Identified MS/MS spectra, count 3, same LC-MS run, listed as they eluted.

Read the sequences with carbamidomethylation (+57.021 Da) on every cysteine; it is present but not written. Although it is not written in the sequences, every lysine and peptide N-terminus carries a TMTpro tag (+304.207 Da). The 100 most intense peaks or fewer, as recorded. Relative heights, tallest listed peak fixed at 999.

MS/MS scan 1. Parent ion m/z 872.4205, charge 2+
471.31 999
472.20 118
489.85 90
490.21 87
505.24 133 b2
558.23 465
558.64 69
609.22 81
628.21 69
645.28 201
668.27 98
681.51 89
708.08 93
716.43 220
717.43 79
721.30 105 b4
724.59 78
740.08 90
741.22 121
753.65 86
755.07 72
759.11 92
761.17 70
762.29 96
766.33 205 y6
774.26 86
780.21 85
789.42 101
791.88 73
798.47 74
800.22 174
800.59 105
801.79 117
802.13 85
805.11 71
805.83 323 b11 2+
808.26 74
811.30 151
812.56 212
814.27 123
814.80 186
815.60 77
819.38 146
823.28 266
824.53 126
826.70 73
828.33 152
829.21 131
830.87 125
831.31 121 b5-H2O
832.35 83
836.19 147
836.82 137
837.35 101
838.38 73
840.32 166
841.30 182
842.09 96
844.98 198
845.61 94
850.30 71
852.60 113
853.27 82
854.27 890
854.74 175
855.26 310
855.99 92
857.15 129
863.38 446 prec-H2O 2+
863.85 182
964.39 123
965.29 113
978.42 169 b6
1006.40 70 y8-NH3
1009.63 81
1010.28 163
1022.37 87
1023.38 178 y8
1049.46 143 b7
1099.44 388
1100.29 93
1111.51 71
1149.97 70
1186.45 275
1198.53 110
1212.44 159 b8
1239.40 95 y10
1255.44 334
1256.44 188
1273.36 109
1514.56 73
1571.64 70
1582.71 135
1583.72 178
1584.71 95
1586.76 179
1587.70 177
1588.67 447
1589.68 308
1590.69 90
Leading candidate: AESEQEAYLRED, highly likely

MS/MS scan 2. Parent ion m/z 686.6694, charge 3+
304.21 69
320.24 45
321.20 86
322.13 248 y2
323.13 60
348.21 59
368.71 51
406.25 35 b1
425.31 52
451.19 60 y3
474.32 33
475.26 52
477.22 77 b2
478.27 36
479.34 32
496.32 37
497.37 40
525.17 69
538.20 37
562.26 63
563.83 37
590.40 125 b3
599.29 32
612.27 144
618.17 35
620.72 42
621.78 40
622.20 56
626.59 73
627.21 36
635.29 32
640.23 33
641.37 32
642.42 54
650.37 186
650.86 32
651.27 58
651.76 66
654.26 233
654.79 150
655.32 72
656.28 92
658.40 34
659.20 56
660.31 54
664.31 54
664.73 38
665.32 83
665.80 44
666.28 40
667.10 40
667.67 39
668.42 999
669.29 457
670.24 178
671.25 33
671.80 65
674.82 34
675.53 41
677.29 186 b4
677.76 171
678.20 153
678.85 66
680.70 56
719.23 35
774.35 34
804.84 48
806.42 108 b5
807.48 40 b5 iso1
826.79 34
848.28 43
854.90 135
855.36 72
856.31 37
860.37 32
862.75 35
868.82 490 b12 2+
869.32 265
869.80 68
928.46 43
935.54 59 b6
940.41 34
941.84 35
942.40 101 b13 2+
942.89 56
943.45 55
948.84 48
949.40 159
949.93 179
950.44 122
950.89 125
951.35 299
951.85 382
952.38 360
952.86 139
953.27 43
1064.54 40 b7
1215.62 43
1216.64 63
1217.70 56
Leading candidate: TALSEEEEEEREFR, almost certain

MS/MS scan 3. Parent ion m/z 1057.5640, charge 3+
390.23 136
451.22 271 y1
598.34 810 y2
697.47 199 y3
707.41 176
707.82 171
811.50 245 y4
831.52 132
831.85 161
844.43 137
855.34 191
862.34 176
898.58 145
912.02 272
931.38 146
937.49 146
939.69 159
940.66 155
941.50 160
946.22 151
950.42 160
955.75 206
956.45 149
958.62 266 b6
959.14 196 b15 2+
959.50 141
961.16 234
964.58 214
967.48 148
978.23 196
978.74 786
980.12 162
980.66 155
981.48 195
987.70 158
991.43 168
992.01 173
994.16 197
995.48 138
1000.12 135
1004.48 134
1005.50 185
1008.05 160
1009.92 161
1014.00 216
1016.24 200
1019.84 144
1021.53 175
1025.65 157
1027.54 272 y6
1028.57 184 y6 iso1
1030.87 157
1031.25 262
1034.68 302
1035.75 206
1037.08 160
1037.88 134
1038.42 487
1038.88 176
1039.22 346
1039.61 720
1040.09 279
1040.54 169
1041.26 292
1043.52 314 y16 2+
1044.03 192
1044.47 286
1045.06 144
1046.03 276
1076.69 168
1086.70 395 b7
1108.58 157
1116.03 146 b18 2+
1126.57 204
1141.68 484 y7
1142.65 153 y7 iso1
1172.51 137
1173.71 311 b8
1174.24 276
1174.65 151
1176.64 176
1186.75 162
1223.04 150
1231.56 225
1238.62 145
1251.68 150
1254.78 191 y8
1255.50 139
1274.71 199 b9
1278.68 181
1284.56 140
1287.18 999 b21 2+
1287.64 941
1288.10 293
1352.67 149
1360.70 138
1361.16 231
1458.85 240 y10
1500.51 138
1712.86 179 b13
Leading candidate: QALNNLQSTFSGFGFINSENVFK, almost certain

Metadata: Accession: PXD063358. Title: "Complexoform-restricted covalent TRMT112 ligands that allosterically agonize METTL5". The sample is from Homo sapiens. Chemical proteomic (activity-based protein profiling) study of bicyclopyrrolidine acrylamide stereoprobes to find proteins they engage stereoselectively in human cancer cells, leading to a TRMT112 ligand that acts only in the METTL5 complex. These runs are fractions of one TMT multiplex from protein-directed ABPP in Ramos cells pretreated with non-alkyne competitors or DMSO and then with stereomatched alkyne probes. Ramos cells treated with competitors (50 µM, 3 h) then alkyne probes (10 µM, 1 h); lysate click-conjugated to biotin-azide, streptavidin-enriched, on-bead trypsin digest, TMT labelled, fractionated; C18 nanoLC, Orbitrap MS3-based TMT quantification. Conditions of this sample: strain: Ramos; material: cells; extract: streptavidin enrichment of probe-labelled proteins (protein-directed ABPP); method: TMT multiplex, MS3, Orbitrap; multiplexed conditions: DMSO or competitors FWG-1A, FWG-1B, FWG-2A, FWG-2B (50 µM, 3 h) followed by alkyne probes FWG-3A, FWG-3B, FWG-4A, FWG-4B (10 µM, 1 h); fraction: 01. Proteins were proteolysed with trypsin. Ions fragmented via CID. Fragment masses are of low resolution, good to about 0.5 m/z.